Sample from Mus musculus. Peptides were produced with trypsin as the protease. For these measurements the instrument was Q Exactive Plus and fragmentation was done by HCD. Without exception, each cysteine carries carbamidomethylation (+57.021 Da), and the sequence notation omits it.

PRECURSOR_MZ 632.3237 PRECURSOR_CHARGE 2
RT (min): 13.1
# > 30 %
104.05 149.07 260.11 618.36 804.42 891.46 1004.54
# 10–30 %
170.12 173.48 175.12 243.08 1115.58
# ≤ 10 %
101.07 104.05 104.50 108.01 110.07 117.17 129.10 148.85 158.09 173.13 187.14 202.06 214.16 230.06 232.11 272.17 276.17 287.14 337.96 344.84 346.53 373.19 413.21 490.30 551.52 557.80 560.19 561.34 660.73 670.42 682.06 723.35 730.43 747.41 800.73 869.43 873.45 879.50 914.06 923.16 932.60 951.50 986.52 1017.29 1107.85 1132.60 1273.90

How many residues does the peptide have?
Residues: 11.

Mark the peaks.
  175.12 y1 +R
  276.17 y2 +T
  490.30 y3 +K(+86.04)
  561.34 y4 +A
  618.36 y5 +G
  747.41 y6 +E
  804.42 y7 +G
  891.46 y8 +S
  1004.54 y9 +L
  1132.60 y10 +Q
  260.11 b2 +MQ
  373.19 b3 +L
  158.09 y1-NH3
  873.45 y8-H2O
  986.52 y9-H2O
  1115.58 y10-NH3
  557.80 y10-H2O^2
  243.08 b2-NH3
  232.11 a2
  101.07 immonium Q
  104.05 immonium M

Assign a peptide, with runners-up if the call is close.
MQLSGEGAK(+86.04)TR (0.90)

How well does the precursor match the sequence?
Theoretical m/z = 632.3217, thus error = +3.1 ppm.